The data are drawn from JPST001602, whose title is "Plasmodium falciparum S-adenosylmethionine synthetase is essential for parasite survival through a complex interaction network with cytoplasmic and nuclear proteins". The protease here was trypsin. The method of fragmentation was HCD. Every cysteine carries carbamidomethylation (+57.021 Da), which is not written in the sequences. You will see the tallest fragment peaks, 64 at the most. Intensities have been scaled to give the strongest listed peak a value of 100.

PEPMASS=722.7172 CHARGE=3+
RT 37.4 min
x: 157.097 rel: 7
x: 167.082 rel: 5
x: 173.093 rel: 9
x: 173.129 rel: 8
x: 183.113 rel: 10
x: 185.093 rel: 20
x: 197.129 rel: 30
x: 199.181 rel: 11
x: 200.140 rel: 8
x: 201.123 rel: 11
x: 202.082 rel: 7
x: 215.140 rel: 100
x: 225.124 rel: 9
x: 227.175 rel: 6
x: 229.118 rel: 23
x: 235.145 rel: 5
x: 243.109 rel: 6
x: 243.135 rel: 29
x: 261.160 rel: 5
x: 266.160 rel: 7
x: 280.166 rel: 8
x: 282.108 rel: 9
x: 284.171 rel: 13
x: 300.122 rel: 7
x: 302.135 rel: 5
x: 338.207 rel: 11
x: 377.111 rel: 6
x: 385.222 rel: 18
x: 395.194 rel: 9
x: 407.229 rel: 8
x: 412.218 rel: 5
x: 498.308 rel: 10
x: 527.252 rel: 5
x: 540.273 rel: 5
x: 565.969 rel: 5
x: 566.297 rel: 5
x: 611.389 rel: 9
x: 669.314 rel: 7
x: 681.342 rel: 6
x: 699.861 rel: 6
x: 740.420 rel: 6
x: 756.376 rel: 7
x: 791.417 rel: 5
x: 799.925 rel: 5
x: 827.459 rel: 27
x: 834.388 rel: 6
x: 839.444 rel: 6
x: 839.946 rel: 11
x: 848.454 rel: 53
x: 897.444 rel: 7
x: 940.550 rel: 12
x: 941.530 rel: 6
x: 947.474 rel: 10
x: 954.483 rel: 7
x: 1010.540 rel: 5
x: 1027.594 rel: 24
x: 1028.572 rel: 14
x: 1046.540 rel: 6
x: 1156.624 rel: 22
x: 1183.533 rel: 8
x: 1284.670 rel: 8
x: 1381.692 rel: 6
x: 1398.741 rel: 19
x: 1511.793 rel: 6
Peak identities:
internal-PS-28: 157.10
internal-PS-18: 167.08
internal-SI-28: 173.13
internal-SI-18: 183.11
internal-PS: 185.09
internal-IL-28: 199.18
internal-SI: 201.12
a2: 215.14
b2-18: 225.12
internal-IL: 227.18
internal-LD: 229.12
internal-NQ: 243.11
b2: 243.14
y2-18: 266.16
internal-DPS-18: 282.11
y2: 284.17
internal-DPS: 300.12
b3-18: 338.21
y3: 385.22
internal-PSIN: 412.22
y4: 498.31
y5: 611.39
y12^2: 699.86
y6: 740.42
y14-17^2: 791.42
y14^2: 799.93
y7: 827.46
y15-18^2: 839.44
y15-17^2: 839.95
y15^2: 848.45
y16-17^2: 897.44
y8: 940.55
y9-17: 1010.54
y9: 1027.59
y10: 1156.62
y11: 1284.67
y12-17: 1381.69
y12: 1398.74
y13: 1511.79
Best hit: EILDPSINQESISELLTHK
Confidence: near certain
Runners-up: none
Elemental formula: C94H156N24O34
Calculated monoisotopic mass: 2165.1216 Da
Error: +3.8 ppm
Explained intensity: 74%
Stretches of unproven order: E1-I2, L3-D4, H18-K19